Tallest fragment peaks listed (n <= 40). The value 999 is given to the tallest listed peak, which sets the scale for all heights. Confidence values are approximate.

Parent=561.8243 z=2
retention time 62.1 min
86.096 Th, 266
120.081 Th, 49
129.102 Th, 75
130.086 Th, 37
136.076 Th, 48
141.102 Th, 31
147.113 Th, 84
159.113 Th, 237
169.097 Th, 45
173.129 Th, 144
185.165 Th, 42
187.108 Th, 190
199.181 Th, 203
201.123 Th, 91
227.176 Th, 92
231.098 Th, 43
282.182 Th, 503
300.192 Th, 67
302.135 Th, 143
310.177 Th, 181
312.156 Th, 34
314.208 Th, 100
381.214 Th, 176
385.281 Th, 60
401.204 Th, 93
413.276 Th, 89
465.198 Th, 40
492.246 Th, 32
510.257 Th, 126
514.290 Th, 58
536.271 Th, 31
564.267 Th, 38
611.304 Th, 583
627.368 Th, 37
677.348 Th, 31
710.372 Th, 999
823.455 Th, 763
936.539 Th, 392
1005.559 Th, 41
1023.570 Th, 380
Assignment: VSLLVTEAYK (0.99)
Calculated monoisotopic mass: 1121.6332 Da
Precursor error: +0.7 ppm
Explained intensity: 95%
Cleavages seen: 9 of 9
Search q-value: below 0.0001
Precursor neutral mass: 1121.634 Da
Fragment annotation:
immonium L/I: 86.096
y1-H2O: 129.102
y1-NH3: 130.086
immonium Y: 136.076
y1: 147.113
a2: 159.113
b2-H2O: 169.097
internal-SL-CO: 173.129
b2: 187.108
internal-LL-CO: 199.181
internal-SL: 201.123
internal-LL: 227.176
internal-TE: 231.098
b3-H2O: 282.182
b3: 300.192
internal-TEA: 302.135
y2: 310.177
internal-SLL: 314.208
y3: 381.214
a4: 385.281
internal-VTEA: 401.204
b4: 413.276
internal-TEAY: 465.198
y4-H2O: 492.246
y4: 510.257
y5: 611.304
y6: 710.372
y7: 823.455
y8: 936.539
y9-H2O: 1005.559
y9: 1023.570

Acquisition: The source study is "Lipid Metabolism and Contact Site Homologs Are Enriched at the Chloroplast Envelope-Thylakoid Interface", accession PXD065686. Species sampled: Lathyrus oleraceus. Sample conditions: material: chloroplast membrane fraction; extract: sucrose gradient membrane fraction, in-gel tryptic digest. The protein sample was treated with trypsin for digestion. Recorded on Orbitrap Eclipse.